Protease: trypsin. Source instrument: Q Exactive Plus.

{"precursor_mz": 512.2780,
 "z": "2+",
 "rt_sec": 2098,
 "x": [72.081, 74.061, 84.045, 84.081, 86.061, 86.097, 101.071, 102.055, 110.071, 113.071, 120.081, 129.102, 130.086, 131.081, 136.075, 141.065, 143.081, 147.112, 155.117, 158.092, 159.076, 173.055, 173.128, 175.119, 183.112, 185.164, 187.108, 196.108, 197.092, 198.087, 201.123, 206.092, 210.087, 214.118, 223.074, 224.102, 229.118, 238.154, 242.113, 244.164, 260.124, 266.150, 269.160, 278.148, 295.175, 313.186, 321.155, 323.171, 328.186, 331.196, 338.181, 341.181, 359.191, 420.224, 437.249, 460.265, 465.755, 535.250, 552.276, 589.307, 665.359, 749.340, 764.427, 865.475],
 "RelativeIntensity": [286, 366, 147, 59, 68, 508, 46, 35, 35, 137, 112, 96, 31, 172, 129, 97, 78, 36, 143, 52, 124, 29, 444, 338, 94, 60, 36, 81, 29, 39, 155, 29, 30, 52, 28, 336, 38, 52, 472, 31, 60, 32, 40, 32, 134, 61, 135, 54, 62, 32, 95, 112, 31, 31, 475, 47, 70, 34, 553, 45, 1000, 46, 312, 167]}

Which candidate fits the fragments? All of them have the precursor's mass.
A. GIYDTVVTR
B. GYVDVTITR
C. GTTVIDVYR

Option C. Ion types: b and y; matched: 1 for A, 1 for B and 10 for C.

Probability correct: 99%
Annotated peaks:
72.081 immonium V
74.061 immonium T
86.097 immonium L/I
131.081 a2
136.075 immonium Y
141.065 b2-H2O
158.092 y1-NH3
159.076 b2
173.128 internal-TV-CO
175.119 y1
183.112 internal-TV-H2O
201.123 internal-TV
229.118 internal-ID
242.113 b3-H2O
260.124 b3
321.155 y2-NH3
328.186 internal-VID
331.196 a4
338.181 y2
341.181 b4-H2O
359.191 b4
420.224 y3-NH3
437.249 y3
535.250 y4-NH3
552.276 y4
665.359 y5
764.427 y6
865.475 y7